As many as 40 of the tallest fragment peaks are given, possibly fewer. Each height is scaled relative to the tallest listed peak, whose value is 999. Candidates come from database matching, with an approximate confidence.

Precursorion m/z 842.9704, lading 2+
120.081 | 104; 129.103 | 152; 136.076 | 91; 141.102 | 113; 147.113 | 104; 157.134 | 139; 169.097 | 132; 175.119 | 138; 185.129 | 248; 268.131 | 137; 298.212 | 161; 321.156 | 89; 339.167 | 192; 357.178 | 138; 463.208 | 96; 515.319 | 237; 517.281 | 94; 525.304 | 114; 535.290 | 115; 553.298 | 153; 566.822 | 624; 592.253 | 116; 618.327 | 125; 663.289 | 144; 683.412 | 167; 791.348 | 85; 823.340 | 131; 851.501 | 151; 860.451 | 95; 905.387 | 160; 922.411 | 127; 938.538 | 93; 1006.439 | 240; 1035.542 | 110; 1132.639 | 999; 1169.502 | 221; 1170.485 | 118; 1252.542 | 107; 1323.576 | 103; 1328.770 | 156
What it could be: {"APSTPVPPSPAPAPGLTK": "strong, 90%"}
Chemical formula: C77H125N19O23; Theoretical neutral mass: 1683.9196 Da; Error: +4.0 ppm; Matched intensity: 53%; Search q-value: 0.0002; Species: Homo sapiens
Assignments:
129.10 y1-H2O
141.10 a2
147.11 y1
169.10 b2
339.17 b4-H2O
357.18 b4
515.32 y5
525.30 a6
535.29 b6-H2O
553.30 b6
566.82 y12^2+
683.41 y7
851.50 y9
938.54 y10
1132.64 y12
1328.77 y14
Probably co-isolated: ALLAM(+15.99)YTNQAEQC(+57.02)R, 2+, precursor 842.89. Ions: y1 175.12, b2 185.13, b3 298.21, y3 463.21, y4 592.25, y5 663.29, y6 791.35, y7 905.39, y8 1006.44, y9 1169.50

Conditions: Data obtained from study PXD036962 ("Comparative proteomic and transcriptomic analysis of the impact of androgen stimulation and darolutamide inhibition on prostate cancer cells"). The biological source of the sample is Homo sapiens. Enzymatic digestion was performed using trypsin. Acquisition: HCD on Q Exactive Plus.